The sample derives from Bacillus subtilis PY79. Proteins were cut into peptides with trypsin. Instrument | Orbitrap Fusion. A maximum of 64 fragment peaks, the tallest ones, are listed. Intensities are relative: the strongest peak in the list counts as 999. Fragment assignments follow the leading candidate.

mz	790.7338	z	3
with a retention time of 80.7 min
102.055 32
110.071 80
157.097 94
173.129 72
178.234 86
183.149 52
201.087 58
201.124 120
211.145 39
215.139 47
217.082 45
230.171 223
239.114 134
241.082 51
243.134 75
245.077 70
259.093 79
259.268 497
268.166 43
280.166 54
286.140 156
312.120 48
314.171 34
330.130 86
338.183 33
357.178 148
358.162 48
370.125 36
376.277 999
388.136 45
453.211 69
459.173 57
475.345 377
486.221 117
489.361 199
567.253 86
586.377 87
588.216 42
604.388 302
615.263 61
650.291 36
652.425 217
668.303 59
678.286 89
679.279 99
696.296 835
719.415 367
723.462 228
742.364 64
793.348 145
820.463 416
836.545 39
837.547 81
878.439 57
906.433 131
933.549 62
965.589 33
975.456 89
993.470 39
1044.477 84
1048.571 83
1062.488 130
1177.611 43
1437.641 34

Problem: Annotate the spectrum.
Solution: 102.06 -> Imm-E | 110.07 -> Imm-H | 173.13 -> int TV-CO | 183.15 -> int PL-CO | 201.12 -> int TV | 211.15 -> int PL | 215.14 -> int LT | 217.08 -> int TD | 230.17 -> whole tag | 239.11 -> b2 | 243.13 -> int LE | 245.08 -> int ED | 338.18 -> b3 | 358.16 -> int LED | 376.28 -> y1 | 453.21 -> b4 | 475.35 -> y2 | 567.25 -> b5 | 586.38 -> y3-H2O | 604.39 -> y3 | 668.30 -> a6 | 678.29 -> b6-H2O | 696.30 -> b6 | 719.42 -> y4 | 793.35 -> b7 | 820.46 -> y5 | 878.44 -> a8 | 906.43 -> b8 | 933.55 -> y6 | 975.46 -> b9-H2O | 993.47 -> b9 | 1048.57 -> y7 | 1062.49 -> b10-H2O | 1177.61 -> y8 | 1437.64 -> b13

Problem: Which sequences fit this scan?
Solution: HTVDNEPLSSLEDLTDEVK[TMT6plex] - near certain

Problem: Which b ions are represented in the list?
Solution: b2, b3, b4, b5, b6, b7, b8, b9 and b13.

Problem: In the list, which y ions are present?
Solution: y1, y2, y3, y4, y5, y6, y7 and y8.